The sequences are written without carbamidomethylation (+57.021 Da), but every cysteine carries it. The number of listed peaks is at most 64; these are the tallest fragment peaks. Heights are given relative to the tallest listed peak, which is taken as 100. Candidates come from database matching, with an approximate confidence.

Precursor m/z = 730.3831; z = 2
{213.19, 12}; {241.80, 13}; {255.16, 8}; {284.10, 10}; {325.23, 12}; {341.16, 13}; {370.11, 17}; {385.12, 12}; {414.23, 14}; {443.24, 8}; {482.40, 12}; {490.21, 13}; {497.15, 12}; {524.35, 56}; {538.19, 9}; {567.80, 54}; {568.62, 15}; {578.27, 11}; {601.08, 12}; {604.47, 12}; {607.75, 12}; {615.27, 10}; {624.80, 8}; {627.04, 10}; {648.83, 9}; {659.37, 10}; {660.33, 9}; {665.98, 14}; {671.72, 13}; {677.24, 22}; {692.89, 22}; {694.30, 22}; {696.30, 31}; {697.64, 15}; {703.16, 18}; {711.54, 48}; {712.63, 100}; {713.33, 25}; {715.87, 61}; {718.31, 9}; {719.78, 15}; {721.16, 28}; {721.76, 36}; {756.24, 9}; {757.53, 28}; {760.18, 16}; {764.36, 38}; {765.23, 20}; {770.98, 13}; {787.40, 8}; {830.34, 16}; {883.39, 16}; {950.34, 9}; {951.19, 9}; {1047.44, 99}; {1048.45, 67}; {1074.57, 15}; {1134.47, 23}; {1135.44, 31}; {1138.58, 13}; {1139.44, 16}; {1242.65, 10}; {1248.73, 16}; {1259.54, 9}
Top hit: VLLSPWPETDFR
Probability: 99%
Mods: none | Formula: C69H102N16O19 | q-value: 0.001 | Protein: plastoquinol--plastocyanin reductase (KP509_17G073200, A0A8T2SX96) | Protein positions: 212-223 | Taxon: Ceratopteris richardii | Measured neutral mass: 1458.752 Da
Annotation: 213.19 -> b2, 385.12 -> a4, 482.40 -> a5, 524.35 -> y8^2+, 538.19 -> y4, 567.80 -> y9^2+, 696.30 -> b6, 721.76 -> precursor-H2O^2+, 764.36 -> y6, 765.23 -> y6 13C, 950.34 -> y7, 1047.44 -> y8, 1048.45 -> y8 13C, 1134.47 -> y9, 1138.58 -> b10

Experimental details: The sample material stems from Ceratopteris richardii. Sample details: run type: fraction series; material: frond extract; extract: native extract, size exclusion chromatography. The digesting enzyme was trypsin. The peptides were measured on Orbitrap Fusion. Fragment m/z values are accurate only to about 0.5.